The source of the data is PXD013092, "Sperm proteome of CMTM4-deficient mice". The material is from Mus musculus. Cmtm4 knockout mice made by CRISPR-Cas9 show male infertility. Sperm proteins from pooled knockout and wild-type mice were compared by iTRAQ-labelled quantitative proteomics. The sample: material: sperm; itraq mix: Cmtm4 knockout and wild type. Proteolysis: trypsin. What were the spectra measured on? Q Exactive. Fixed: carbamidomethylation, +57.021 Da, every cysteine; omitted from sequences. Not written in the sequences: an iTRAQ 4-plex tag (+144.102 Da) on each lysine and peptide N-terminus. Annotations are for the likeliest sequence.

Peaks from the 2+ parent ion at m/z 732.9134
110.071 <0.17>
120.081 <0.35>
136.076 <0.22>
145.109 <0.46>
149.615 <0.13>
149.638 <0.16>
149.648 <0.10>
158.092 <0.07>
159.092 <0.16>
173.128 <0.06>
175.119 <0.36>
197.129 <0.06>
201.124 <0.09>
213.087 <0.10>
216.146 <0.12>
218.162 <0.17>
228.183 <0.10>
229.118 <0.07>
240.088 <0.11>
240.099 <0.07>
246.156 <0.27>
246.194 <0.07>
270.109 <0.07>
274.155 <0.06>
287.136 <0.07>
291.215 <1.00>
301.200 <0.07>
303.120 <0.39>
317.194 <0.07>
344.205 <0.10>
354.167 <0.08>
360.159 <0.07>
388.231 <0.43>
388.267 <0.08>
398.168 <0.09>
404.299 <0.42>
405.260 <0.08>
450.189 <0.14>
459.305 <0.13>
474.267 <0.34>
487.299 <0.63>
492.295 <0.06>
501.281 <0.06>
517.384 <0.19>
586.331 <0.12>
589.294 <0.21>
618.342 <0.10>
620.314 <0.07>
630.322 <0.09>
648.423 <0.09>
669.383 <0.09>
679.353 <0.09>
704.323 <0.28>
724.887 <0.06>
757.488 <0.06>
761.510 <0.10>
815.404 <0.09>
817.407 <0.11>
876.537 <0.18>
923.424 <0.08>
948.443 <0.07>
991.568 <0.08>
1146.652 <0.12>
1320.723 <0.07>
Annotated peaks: 145.109 (tag ion) | 218.162 (a(1)) | 246.156 (b(1)) | 291.215 (y(1)) | 360.159 (internal DIM) | 404.299 (y(2)) | 474.267 (b(3)) | 517.384 (y(3)) | 589.294 (b(4)) | 648.423 (y(4)) | 704.323 (b(5)) | 761.510 (y(5)) | 817.407 (b(6)) | 876.537 (y(6)) | 948.443 (b(7)) | 991.568 (y(7))
Peptide call: TLDN[Deamidated]DIMLIK [99%]
Modifications: deamidation on N4
Monoisotopic mass: 1463.8149 Da
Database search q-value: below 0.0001
Neutral mass: 1463.812 Da